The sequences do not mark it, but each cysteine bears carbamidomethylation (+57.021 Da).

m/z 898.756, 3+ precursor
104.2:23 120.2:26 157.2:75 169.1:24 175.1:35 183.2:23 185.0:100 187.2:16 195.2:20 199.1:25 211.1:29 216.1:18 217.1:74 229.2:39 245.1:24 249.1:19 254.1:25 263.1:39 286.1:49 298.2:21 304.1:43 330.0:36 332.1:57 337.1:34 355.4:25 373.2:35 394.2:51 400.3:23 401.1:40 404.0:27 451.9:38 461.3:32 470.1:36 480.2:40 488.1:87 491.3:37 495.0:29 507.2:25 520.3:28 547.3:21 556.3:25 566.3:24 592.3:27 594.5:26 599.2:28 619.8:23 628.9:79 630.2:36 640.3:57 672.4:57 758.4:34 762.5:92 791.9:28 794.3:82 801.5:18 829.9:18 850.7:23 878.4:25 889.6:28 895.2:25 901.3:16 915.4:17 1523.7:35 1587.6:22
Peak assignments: 175.1 (y1 +R); 373.2 (y3 +PT); 520.3 (y4 +M(ox)); 304.1 (y5^2+ +S); 480.2 (y8^2+ +HQS); 628.9 (y11^2+ +PIS); 672.4 (y12^2+ +S); 1587.6 (y14 +PF); 794.3 (y14^2+); 185.0 (b2 +SP); 488.1 (b5 +STD); 254.1 (b3-H2O); 470.1 (b5-H2O); 157.2 (a2 or y1-H2O); 187.2 (y3^2+ or b4^2+); 104.2 (imm. M); 120.2 (imm. F)
Top hit: SPSTDIFDMIPFSPISHQSSM(ox)PTR 0.99
Modifications: oxidation on M21
Monoisotopic mass: 2693.2465 Da
Intensity explained: 35%
Order taken from the database: S1-P2, S3-D5, I6-I10, P11-F12, P14-S16, H17-S19, P22-T23

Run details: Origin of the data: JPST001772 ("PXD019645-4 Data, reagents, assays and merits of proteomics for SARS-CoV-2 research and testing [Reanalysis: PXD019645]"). The protein sample was treated with trypsin for digestion. Tandem mass spectra were obtained on Orbitrap Fusion Lumos. Fragment m/z values are accurate only to about 0.5.